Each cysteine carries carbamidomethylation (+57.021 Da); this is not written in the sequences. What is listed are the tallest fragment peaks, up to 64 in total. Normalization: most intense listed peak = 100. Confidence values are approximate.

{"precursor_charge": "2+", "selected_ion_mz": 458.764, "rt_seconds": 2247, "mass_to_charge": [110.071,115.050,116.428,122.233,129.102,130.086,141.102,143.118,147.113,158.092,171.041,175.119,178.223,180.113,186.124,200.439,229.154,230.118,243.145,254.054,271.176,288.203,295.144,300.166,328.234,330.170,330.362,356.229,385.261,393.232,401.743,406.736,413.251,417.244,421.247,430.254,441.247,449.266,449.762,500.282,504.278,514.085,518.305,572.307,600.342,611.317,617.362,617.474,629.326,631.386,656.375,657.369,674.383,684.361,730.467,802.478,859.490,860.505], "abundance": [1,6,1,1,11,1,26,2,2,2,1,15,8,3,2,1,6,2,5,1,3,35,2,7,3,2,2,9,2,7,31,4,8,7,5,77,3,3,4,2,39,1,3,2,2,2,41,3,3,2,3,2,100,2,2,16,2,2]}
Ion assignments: y1 +R 175.119; y2 +L 288.203; y3 +E 417.244; y4 +S 504.278; y5 +L 617.362; y6 +G 674.383; b2 +K(+114.04)G 300.166; b3 +L 413.251; b4 +S 500.282; b5 +E 629.326; y1-NH3 158.092; y2-NH3 271.176; y6-H2O 656.375; b5-H2O 611.317; p-H2O^2+ 449.762
ID: K(+114.04)GLSELR
Reliability: high
Calculated monoisotopic mass: 915.5138 Da | Intensity explained: 50% | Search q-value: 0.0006 | Order taken from the database: none

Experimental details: The sample was prepared from Homo sapiens. Recorded for this sample: strain: HEK293T; material: cells; genotype: mysterin wild type overexpression; extract: K-ε-GG ubiquitin remnant peptide enrichment. Protease: trypsin. Fragmentation was carried out by HCD, with Orbitrap Fusion Lumos as the instrument.